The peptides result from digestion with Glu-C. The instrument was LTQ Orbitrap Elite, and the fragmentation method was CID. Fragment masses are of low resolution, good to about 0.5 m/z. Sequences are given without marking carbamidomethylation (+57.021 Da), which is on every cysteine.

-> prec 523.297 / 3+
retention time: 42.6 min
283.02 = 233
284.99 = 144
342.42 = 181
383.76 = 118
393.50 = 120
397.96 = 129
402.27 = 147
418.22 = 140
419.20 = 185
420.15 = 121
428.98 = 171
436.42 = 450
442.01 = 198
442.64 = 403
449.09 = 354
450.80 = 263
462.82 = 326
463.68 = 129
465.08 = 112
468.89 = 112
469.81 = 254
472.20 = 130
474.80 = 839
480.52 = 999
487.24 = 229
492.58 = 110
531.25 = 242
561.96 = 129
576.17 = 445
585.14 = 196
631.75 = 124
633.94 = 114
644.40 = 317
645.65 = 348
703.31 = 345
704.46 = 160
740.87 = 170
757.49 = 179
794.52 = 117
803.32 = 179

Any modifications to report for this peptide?
No modification to report.

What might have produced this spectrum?
AGRNRAGQLILRNE [99%]

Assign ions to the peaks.
284.99 b3
342.42 b7^2
418.22 y3
436.42 b12^3
462.82 b9^2
472.20 y8^2
531.25 y4
576.17 b11^2
644.40 y5
757.49 y6